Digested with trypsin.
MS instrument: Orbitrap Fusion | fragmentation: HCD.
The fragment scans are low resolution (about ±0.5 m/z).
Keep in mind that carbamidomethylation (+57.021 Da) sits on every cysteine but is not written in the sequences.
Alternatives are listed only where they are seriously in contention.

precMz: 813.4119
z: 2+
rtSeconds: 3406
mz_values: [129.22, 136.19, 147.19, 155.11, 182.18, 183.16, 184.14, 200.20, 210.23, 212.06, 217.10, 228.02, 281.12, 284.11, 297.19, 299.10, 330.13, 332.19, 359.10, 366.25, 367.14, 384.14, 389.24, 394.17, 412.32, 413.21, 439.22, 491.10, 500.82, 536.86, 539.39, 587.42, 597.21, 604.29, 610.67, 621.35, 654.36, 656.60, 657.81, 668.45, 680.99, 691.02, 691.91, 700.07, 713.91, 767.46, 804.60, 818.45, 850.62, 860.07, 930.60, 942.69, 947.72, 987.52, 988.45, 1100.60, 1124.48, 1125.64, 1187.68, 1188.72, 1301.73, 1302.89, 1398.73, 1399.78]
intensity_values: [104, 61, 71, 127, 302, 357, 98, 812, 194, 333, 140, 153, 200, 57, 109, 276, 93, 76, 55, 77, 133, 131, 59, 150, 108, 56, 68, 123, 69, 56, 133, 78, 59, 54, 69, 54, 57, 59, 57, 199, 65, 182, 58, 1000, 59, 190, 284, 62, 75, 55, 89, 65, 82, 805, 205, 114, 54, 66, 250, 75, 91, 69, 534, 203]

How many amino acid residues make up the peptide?
A total of 15 residues.

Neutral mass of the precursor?
1624.809 Da. Working: subtract the proton mass 1.00728 from the m/z, then multiply by 2.

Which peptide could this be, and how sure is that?
QVPNSIGYVESAYAK
How sure: confident

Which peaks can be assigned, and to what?
129.22  y1-H2O
136.19  immonium Y
147.19  y1
200.20  a2
210.23  b2-H2O
297.19  a3
384.14  y7 2+
439.22  b4
539.39  y5
621.35  b6-H2O
668.45  y6
691.02  y13-H2O 2+
700.07  y13 2+
767.46  y7
804.60  parent-H2O 2+
930.60  y8
987.52  y9
988.45  y9 isotope
1100.60  y10
1187.68  y11
1188.72  y11 isotope
1301.73  y12
1302.89  y12 isotope
1398.73  y13
1399.78  y13 isotope